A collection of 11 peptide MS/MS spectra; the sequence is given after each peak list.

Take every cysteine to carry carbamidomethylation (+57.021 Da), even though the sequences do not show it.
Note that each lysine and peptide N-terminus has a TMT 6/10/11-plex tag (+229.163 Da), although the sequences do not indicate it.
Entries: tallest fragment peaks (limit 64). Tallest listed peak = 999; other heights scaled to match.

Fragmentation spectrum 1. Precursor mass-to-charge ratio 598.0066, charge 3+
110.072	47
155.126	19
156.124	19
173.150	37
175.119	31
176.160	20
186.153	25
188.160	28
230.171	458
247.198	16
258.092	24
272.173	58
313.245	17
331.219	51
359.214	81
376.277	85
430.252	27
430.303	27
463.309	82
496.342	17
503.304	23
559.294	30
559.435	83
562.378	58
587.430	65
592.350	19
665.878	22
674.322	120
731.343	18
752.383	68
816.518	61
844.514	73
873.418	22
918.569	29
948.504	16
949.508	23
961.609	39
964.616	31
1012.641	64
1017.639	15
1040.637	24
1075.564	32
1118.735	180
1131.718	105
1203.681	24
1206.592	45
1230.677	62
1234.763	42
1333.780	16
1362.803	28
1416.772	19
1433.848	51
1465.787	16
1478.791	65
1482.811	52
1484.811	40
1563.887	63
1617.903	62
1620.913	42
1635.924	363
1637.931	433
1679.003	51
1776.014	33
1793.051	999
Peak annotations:
376.277: y1 +K
752.383: y4 +SCE
948.504: y6 +PV
587.430: b1 +K
844.514: b3 +PC
1040.637: b5 +PV
559.435: a1
816.518: a3
1012.641: a5
230.171: tag ion
Leading candidate: KPCPVSCEK
Assignment confidence: very likely
Modifications: only the fixed ones
Molecular formula: C69[13C]12H137N16[15N]3O21S2
Explained intensity: 20%
Bond coverage: 4 of 8

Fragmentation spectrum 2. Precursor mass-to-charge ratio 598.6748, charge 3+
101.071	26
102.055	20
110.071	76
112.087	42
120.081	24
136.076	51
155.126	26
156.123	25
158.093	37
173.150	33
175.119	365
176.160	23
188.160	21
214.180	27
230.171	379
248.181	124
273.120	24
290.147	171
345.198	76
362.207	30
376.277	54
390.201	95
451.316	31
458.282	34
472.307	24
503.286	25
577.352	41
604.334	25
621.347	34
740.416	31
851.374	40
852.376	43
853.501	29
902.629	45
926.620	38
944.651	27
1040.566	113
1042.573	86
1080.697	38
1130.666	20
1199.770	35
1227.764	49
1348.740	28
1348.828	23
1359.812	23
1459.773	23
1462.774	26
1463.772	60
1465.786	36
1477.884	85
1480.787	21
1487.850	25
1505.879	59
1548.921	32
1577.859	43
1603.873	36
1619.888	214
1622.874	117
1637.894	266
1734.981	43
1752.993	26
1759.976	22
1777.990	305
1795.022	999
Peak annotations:
175.119: y1 +R
290.147: y2 +D
851.374: y7
1619.888: b10
158.093: y1-NH3
273.120: y2-NH3
926.620: b4-NH3
1080.697: b6-NH3
1227.764: b7-NH3
1487.850: b9-NH3
102.055: imm. E
112.087: imm. R-NH3
120.081: imm. F
230.171: tag ion
852.376: y7 13C
Leading candidate: SKLRPGFMEDR
Assignment confidence: very likely
Modifications: only the fixed ones
Molecular formula: C73[13C]8H134N20[15N]2O21S
Explained intensity: 30%
Bond coverage: 3 of 10

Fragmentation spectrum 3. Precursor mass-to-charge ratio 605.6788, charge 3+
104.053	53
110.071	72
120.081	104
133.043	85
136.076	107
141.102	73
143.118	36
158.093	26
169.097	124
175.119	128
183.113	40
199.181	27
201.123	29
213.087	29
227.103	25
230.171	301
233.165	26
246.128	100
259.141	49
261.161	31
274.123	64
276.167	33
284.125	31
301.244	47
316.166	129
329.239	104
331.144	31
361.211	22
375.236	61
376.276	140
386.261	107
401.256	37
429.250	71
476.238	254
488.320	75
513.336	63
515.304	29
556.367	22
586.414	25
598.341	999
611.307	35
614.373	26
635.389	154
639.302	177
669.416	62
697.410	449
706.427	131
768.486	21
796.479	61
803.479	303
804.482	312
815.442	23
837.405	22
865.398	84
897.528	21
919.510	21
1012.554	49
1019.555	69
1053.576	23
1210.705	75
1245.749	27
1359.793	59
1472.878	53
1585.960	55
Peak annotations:
175.119: y1 +R
276.167: y2 +T
375.236: y3 +V
488.320: y4 +L
635.389: y5 +F
706.427: y6 +A
803.479: y7 +P
1019.555: y9 +TD
329.239: b1 +V
386.261: b2 +G
598.341: b4 +PD
697.410: b5 +V
796.479: b6 +V
897.528: b7 +T
1012.554: b8 +D
158.093: y1-NH3
259.141: y2-NH3
301.244: a1
669.416: a5
768.486: a6
141.102: int(PA-CO)
169.097: int(PA)
183.113: int(VT-H2O)
201.123: int(VT)
213.087: int(PD)
233.165: int(FL-CO)
261.161: int(FL)
284.125: int(DPA)
316.166: int(PAF)
429.250: int(PAFL)
120.081: imm. F
230.171: tag ion
804.482: y7 13C
Leading candidate: VGPDVVTDPAFLVTR
Assignment confidence: near certain
Modifications: only the fixed ones
Molecular formula: C80[13C]4H136N19[15N]O24
Explained intensity: 69%
Bond coverage: 13 of 14

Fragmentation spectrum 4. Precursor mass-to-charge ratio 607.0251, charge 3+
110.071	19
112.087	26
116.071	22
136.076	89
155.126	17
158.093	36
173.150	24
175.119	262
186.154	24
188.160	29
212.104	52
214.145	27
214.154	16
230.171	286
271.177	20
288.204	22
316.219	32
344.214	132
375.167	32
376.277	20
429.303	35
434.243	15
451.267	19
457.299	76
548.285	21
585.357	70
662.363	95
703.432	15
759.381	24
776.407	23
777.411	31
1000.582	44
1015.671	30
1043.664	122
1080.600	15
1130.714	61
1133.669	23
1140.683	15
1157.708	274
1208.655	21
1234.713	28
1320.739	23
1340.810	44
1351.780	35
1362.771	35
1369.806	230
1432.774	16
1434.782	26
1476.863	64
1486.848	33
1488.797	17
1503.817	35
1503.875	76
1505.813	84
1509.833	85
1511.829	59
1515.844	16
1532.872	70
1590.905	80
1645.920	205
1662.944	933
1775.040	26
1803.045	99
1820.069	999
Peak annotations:
175.119: y1 +R
288.204: y2 +I
451.267: y3 +Y
662.363: y5 +PN
776.407: y6 +N
1133.669: y7 +K
1234.713: y8 +T
1362.771: y9 +Q
344.214: b1 +N
457.299: b2 +L
585.357: b3 +Q
1043.664: b5 +TK
1157.708: b6 +N
158.093: y1-NH3
271.177: y2-NH3
434.243: y3-NH3
548.285: y4-NH3
759.381: y6-NH3
1140.683: b6-NH3
1351.780: b8-NH3
316.219: a1
429.303: a2
1015.671: a5
375.167: int(PNY)
112.087: imm. R-NH3
136.076: imm. Y
230.171: tag ion
Leading candidate: NLQTKNPNYIR
Assignment confidence: near certain
Modifications: only the fixed ones
Molecular formula: C75[13C]8H137N21[15N]2O22
Explained intensity: 34%
Bond coverage: 9 of 10

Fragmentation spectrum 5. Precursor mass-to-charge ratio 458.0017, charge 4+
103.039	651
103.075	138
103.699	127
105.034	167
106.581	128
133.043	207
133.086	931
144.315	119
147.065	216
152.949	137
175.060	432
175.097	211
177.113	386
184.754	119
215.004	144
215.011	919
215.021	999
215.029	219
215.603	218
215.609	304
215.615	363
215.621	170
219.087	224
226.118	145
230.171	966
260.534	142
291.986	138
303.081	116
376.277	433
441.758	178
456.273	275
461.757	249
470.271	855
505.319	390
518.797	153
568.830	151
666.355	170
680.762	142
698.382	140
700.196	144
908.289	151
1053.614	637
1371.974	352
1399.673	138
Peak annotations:
376.277: y1 +K
505.319: y2 +E
441.758: b6++
470.271: b7++ +G
518.797: b8++ +P
461.757: b7-NH3++
133.043: imm. C(cam)
230.171: tag ion
Leading candidate: RRPGGEGPQCEK
Assignment confidence: very likely
Modifications: only the fixed ones
Molecular formula: C70[13C]8H131N23[15N]2O23S
Explained intensity: 25%
Bond coverage: 5 of 11

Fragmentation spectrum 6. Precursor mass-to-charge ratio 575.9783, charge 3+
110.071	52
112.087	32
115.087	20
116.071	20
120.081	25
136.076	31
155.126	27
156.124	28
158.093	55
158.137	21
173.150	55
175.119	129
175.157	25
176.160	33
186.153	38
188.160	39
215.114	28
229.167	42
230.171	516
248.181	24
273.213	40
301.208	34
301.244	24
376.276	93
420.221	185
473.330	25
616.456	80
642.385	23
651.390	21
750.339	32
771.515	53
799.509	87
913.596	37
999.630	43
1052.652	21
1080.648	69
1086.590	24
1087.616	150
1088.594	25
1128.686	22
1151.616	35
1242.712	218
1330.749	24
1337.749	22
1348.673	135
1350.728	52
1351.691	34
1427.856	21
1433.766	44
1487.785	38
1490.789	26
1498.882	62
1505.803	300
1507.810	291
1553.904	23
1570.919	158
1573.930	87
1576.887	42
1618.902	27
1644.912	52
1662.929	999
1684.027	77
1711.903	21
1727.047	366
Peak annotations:
175.119: y1 +R
420.221: y4 +STG
750.339: y7 +SQD
158.093: y1-NH3
215.114: y2-NH3
799.509: b3-CH4SO
999.630: b5-CH4SO
1242.712: b7-CH4SO
112.087: imm. R-NH3
230.171: tag ion
Leading candidate: M(ox)KELSQDSTGR
Assignment confidence: very likely
Modifications: oxidation on M1
Molecular formula: C65[13C]8H126N18[15N]2O25S
Explained intensity: 24%
Bond coverage: 3 of 10

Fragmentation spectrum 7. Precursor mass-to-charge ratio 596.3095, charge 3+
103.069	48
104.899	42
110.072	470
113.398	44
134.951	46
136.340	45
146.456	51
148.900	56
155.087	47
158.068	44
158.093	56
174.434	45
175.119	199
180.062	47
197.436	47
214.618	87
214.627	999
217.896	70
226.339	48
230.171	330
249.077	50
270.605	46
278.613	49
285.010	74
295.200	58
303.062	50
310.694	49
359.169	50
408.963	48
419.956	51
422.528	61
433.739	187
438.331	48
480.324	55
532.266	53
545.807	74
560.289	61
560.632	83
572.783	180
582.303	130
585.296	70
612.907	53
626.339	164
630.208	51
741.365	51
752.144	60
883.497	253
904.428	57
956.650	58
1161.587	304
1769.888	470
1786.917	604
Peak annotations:
175.119: y1 +R
626.339: y5
741.365: y6 +D
904.428: y7 +Y
883.497: b5
1161.587: b7 +YD
158.093: y1-NH3
359.169: y3-NH3
433.739: b5-NH3++
572.783: b7-NH3++
1786.917: precursor
110.072: imm. H
230.171: tag ion
Leading candidate: RRPEDYDIHNSR
Assignment confidence: very likely
Modifications: only the fixed ones
Molecular formula: C72[13C]4H120N25[15N]O24
Explained intensity: 45%
Bond coverage: 4 of 11

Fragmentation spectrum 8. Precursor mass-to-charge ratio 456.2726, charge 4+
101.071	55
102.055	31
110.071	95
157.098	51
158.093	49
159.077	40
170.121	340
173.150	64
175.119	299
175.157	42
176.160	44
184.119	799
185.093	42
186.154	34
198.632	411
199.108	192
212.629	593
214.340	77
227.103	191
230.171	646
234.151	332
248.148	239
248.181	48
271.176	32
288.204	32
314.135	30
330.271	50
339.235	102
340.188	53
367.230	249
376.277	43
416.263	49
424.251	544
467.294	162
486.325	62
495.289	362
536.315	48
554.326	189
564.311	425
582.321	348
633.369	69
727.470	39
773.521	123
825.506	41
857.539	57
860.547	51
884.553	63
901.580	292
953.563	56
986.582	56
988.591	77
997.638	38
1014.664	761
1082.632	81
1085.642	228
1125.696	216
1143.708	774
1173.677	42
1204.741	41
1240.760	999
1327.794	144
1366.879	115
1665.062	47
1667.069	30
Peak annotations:
175.119: y1 +R
288.204: y2 +I
416.263: y3 +Q
773.521: y4 +K
901.580: y5 +Q
1014.664: y6 +L
1143.708: y7 +E
1240.760: y8 +P
1327.794: y9 +S
367.230: b1 +H
184.119: b1++
424.251: b2 +G
212.629: b2++
495.289: b3 +A
248.148: b3++
582.321: b4 +S
340.188: b5++ +P
158.093: y1-NH3
271.176: y2-NH3
884.553: y5-NH3
997.638: y6-NH3
1125.696: y7-H2O
564.311: b4-H2O
339.235: a1
467.294: a3
554.326: a4
157.098: int(SP-CO)
159.077: int(AS)
185.093: int(SP)
199.108: int(PE-CO)
227.103: int(PE)
314.135: int(SPE)
486.325: int(QK)
727.470: int(LQKQ)
825.506: int(PELQK)
953.563: int(PELQKQ)
101.071: imm. Q
102.055: imm. E
110.071: imm. H
230.171: tag ion
Leading candidate: HGASPELQKQIR
Assignment confidence: near certain
Modifications: only the fixed ones
Molecular formula: C74[13C]8H138N22[15N]2O22
Explained intensity: 80%
Bond coverage: 11 of 11

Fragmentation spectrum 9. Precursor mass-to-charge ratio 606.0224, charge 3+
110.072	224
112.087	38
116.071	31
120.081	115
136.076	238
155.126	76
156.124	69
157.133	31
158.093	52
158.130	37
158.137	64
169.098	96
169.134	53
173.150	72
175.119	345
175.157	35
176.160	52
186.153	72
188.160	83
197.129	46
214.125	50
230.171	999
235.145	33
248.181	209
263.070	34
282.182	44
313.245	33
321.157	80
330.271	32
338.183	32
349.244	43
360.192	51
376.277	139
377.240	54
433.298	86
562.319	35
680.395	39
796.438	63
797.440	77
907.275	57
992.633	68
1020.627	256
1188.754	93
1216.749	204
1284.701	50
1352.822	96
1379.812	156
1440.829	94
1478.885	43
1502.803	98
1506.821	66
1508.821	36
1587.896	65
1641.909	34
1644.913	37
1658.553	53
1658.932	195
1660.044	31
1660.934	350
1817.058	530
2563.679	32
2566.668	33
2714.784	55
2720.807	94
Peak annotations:
175.119: y1 +R
338.183: y2 +Y
796.438: y6
377.240: b1 +F
562.319: b3 +GQ
1020.627: b5 +TK
1216.749: b7 +PV
1379.812: b8 +Y
1478.885: b9 +V
158.093: y1-NH3
321.157: y2-NH3
349.244: a1
992.633: a5
1188.754: a7
360.192: int(PVY)
112.087: imm. R-NH3
120.081: imm. F
136.076: imm. Y
230.171: tag ion
Leading candidate: FGQTKPVYVYR
Assignment confidence: near certain
Modifications: only the fixed ones
Molecular formula: C81[13C]8H136N18[15N]2O20
Explained intensity: 44%
Bond coverage: 7 of 10

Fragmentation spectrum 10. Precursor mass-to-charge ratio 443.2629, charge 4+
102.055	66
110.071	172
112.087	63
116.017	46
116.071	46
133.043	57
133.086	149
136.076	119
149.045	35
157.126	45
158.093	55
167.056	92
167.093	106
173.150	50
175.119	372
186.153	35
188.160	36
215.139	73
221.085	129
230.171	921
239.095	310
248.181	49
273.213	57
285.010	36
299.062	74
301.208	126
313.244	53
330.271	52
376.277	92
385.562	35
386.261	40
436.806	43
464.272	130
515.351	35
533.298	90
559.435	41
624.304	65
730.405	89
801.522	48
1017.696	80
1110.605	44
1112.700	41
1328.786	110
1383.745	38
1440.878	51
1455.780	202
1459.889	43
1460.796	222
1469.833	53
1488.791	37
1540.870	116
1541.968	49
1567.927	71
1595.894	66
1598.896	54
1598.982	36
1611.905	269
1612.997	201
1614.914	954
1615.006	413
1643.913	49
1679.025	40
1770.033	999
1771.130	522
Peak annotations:
175.119: y1 +R
1017.696: y4 +KQK
1469.833: y7 +YCE
301.208: b1 +A
464.272: b2 +Y
624.304: b3 +C
1110.605: b5 +EK
158.093: y1-NH3
515.351: y2-NH3
273.213: a1
1770.033: precursor
102.055: imm. E
112.087: imm. R-NH3
133.043: imm. C(cam)
136.076: imm. Y
230.171: tag ion
Leading candidate: AYCEKQKR
Assignment confidence: very likely
Modifications: only the fixed ones
Molecular formula: C69[13C]12H135N18[15N]3O20S
Explained intensity: 36%
Bond coverage: 6 of 7

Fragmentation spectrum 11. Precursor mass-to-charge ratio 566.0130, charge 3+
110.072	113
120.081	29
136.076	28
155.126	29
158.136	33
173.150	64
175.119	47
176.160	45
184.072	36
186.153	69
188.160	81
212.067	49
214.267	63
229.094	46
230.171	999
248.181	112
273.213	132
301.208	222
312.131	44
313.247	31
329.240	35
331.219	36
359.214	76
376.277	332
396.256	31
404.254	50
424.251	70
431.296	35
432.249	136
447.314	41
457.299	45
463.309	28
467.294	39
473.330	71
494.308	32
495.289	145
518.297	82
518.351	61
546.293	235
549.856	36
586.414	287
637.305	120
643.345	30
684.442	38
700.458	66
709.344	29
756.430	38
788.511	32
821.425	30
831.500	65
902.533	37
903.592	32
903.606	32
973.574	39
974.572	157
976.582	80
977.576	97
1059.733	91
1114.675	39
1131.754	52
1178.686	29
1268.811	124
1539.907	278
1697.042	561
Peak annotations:
376.277: y1 +K
447.314: y2 +A
518.351: y3 +A
1059.733: y6 +ALK
359.214: b1 +E
637.305: b3 +YD
821.425: b5 +AL
1178.686: b6 +K
331.219: a1
136.076: imm. Y
230.171: tag ion
Leading candidate: EYDALKAAK
Assignment confidence: very likely
Modifications: only the fixed ones
Molecular formula: C69[13C]12H133N14[15N]3O21
Explained intensity: 29%
Bond coverage: 6 of 8

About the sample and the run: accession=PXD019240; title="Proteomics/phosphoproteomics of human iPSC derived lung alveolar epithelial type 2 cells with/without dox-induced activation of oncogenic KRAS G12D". Sample source (organism): Homo sapiens. The protein sample was treated with trypsin for digestion. These spectra were measured on Q Exactive HF-X. Charge deconvolution was applied to those fragments whose charge was readable.